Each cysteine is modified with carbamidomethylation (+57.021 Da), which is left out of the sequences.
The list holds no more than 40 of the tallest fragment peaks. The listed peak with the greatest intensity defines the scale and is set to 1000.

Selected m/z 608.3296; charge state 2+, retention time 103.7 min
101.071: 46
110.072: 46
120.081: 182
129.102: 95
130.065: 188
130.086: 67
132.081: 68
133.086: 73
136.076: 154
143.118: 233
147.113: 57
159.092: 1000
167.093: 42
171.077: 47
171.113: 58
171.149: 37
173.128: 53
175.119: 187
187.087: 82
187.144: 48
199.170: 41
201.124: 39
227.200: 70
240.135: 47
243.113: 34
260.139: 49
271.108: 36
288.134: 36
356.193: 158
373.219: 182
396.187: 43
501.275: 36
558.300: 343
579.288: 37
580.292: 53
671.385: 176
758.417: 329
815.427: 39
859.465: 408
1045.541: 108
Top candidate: GLWTSLGQPTR, near certain, 99%
Monoisotopic mass: 1214.6408 Da | Precursor error: +3.2 ppm | Explained intensity: 68% | Bonds covered: 8 of 10 | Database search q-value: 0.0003 | Neutral mass: 1214.645 Da
Fragment assignments: imm(W) (159.092), y8 (859.465), y5 (558.300), y7 (758.417), a2 (143.118), y1 (175.119), y3 (373.219), y6 (671.385), y3-NH3 (356.193), y9 (1045.541), b2 (171.113), int SL-CO (173.128), int WT-CO (260.139), imm(Q) (101.071), int SL (201.124), int WT (288.134), y4 (501.275)

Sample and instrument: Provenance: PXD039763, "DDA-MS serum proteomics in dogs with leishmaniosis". Source organism: Canis lupus familiaris. Experimental condition: material: serum; extract: SCX elution 100 mM NH4HCO3. Digestion of the proteins employed trypsin. Recorded on Q Exactive.